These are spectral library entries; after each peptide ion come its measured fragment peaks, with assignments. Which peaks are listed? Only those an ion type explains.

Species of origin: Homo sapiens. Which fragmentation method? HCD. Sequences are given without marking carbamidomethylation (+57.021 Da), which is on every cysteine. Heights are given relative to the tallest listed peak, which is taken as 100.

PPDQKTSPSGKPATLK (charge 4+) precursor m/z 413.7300
129.10 | 100 = y1-H2O; 130.09 | 25 = y1-NH3; 141.10 | 6 = PA-CO internal; 147.11 | 23 = y1; 157.10 | 9 = SP-CO internal; 169.10 | 3 = PA internal;
185.09 | 11 = SP internal; 186.12 | 12 = GK internal; 213.09 | 10 = PD internal; 252.13 | 5 = PAT-H2O internal; 260.20 | 9 = y2; 265.17 | 33 = y5^2+;
270.14 | 9 = PAT internal; 275.14 | 5 = b5-NH3^2+; 300.18 | 6 = y9^3+; 310.14 | 41 = b3; 341.14 | 5 = PDQ internal; 361.24 | 8 = y3;
368.68 | 6 = b7-H2O^2+; 370.21 | 9 = PSGK internal; 383.23 | 7 = PATL internal; 401.24 | 7 = y8^2+; 409.48 | 5 = precursor-NH3^4+; 409.72 | 3 = precursor-NH3^4+ isotope;
432.28 | 11 = y4; 438.20 | 5 = b4; 440.76 | 5 = y9-H2O^2+; 448.26 | 4 = y13^3+; 449.77 | 28 = y9^2+; 493.28 | 17 = y10^2+;
511.32 | 2 = y5-H2O; 518.95 | 21 = y15^3+; 519.29 | 24 = y15^3+ isotope; 529.33 | 53 = y5; 543.81 | 5 = y11^2+; 562.29 | 8 = b11^2+;
566.29 | 9 = b5; 801.48 | 10 = y8
Probability correct: 99%

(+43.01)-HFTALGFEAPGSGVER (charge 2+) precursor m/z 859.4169
153.08 | 34 = a1; 175.12 | 19 = y1; 181.07 | 55 = b1; 202.08 | 10 = GSG internal; 328.14 | 33 = b2; 398.20 | 7 = PGSGV internal;
411.18 | 18 = b3-H2O; 429.19 | 19 = b3; 482.21 | 30 = b4-H2O; 500.23 | 18 = b4; 684.33 | 16 = y7-NH3; 701.36 | 35 = y7;
772.40 | 42 = y8; 901.44 | 13 = y9; 1048.51 | 25 = y10; 1105.53 | 100 = y11; 1218.61 | 49 = y12; 1289.65 | 32 = y13;
1372.68 | 7 = y14-H2O; 1390.70 | 49 = y14; 1537.77 | 27 = y15
Probability correct: 99%

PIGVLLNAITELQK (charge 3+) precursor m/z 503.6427
129.10 | 11 = y1-H2O; 130.09 | 6 = y1-NH3; 147.11 | 9 = y1; 158.09 | 7 = NA-CO internal; 183.15 | 39 = a2; 186.09 | 6 = NA internal;
197.13 | 6 = IT-H2O internal; 199.18 | 6 = LL-CO internal; 203.10 | 9 = TE-CO internal; 211.15 | 19 = b2; 215.14 | 4 = IT internal; 227.18 | 4 = LL internal;
228.14 | 11 = LN internal; 231.10 | 30 = TE internal; 242.15 | 15 = LQ internal; 257.16 | 12 = y2-H2O; 258.15 | 24 = y2-NH3; 268.17 | 25 = b3;
270.18 | 16 = IGV internal; 275.17 | 13 = y2; 299.17 | 6 = LNA internal; 326.17 | 6 = ITE-H2O internal; 339.24 | 28 = a4; 344.18 | 14 = ITE internal;
367.24 | 57 = b4; 383.27 | 6 = IGVL internal; 388.26 | 29 = y3; 452.33 | 23 = a5; 472.24 | 6 = TELQ internal; 480.32 | 74 = b5;
499.29 | 7 = y4-H2O; 517.30 | 15 = y4; 565.41 | 8 = a6; 593.41 | 22 = b6; 601.33 | 5 = y5-NH3; 618.35 | 100 = y5;
690.42 | 15 = b7-NH3; 707.45 | 14 = b7; 731.44 | 27 = y6; 761.46 | 4 = b8-NH3; 778.49 | 8 = b8; 802.48 | 8 = y7;
916.51 | 4 = y8
Probability correct: 99%

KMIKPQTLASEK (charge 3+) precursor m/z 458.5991
129.10 | 100 = y1-H2O; 130.08 | 17 = y1-NH3; 147.11 | 20 = y1; 243.12 | 7 = b2-NH3; 258.14 | 7 = y2-H2O; 276.15 | 6 = y2;
309.15 | 4 = PQT-H2O internal; 327.17 | 10 = PQT internal; 356.20 | 5 = b3-NH3; 363.19 | 12 = y3; 373.23 | 7 = b3; 428.72 | 4 = y8-NH3^2+;
434.22 | 17 = y4; 437.24 | 13 = y8^2+; 440.25 | 6 = PQTL internal; 452.92 | 7 = precursor-NH3^3+; 501.28 | 18 = y9^2+; 511.29 | 5 = PQTLA internal;
547.31 | 11 = y5; 623.35 | 8 = y11^2+; 648.36 | 18 = y6; 759.39 | 5 = y7-NH3; 776.41 | 5 = y7; 855.46 | 9 = y8-H2O;
873.47 | 63 = y8; 1001.56 | 8 = y9
Probability correct: 99%

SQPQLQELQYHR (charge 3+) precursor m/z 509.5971
110.07 | 6 = immonium H; 175.12 | 32 = y1; 188.10 | 6 = a2; 198.09 | 6 = b2-H2O; 199.07 | 17 = b2-NH3; 216.10 | 63 = b2;
312.18 | 17 = y2; 339.20 | 19 = PQL internal; 437.90 | 20 = y10^3+; 467.26 | 11 = QPQL internal; 475.24 | 31 = y3; 478.74 | 6 = y7-NH3^2+;
543.79 | 14 = y8^2+; 586.28 | 7 = y4-NH3; 596.30 | 17 = PQLQE internal; 598.81 | 14 = y9-H2O^2+; 599.31 | 20 = y9-NH3^2+; 603.30 | 30 = y4;
607.82 | 8 = y9^2+; 647.83 | 8 = y10-NH3^2+; 656.35 | 100 = y10^2+; 716.39 | 29 = y5; 845.43 | 35 = y6; 973.49 | 47 = y7;
1086.57 | 72 = y8; 1214.63 | 7 = y9
Probability correct: 99%

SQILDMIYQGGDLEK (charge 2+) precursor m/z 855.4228
129.10 | 4 = y1-H2O; 147.11 | 5 = y1; 199.07 | 6 = b2-NH3; 216.10 | 100 = b2; 229.12 | 3 = LD internal; 247.07 | 5 = DM internal;
258.14 | 5 = y2-H2O; 276.16 | 6 = y2; 292.13 | 6 = YQ internal; 329.18 | 27 = b3; 342.20 | 10 = ILD internal; 349.15 | 5 = YQG internal;
358.14 | 4 = QGGD internal; 360.16 | 13 = LDM internal; 389.24 | 8 = y3; 473.24 | 7 = ILDM internal; 539.28 | 4 = b5-H2O; 557.30 | 4 = b5;
561.29 | 8 = y5; 618.31 | 27 = y6; 728.36 | 4 = y7-H2O; 729.34 | 13 = y7-NH3; 746.37 | 12 = y7; 909.43 | 37 = y8;
1022.52 | 14 = y9; 1153.56 | 9 = y10; 1268.58 | 17 = y11; 1381.67 | 19 = y12; 1494.76 | 4 = y13
Probability correct: 99%